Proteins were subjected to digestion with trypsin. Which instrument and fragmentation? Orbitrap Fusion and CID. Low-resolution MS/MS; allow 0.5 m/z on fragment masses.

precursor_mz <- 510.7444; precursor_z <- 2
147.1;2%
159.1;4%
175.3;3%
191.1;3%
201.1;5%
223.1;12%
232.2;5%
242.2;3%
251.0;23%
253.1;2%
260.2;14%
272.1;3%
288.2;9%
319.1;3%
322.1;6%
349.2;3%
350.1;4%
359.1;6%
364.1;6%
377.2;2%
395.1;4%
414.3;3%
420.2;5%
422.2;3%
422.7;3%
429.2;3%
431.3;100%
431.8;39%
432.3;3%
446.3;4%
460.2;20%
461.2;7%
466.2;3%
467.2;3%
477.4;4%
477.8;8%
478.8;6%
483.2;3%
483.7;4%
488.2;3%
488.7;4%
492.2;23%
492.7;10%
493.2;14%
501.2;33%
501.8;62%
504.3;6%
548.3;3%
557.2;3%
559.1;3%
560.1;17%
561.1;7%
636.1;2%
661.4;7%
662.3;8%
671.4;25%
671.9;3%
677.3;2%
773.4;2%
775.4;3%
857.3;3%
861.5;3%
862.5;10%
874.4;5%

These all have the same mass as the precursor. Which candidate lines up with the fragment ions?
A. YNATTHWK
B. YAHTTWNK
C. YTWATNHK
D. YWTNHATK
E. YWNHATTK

E = YWNHATTK. Totals of matched b and y ions: 6 for A, 5 for B, 4 for C, 8 for D and 11 for E.

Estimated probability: 0.99
Ions assigned: 147.1 y1 | 159.1 imm. W | 322.1 a2 | 349.2 y3 | 350.1 b2 | 420.2 y4 | 501.8 p-H2O 2+ | 557.2 y5 | 671.4 y6 | 773.4 b6 | 874.4 b7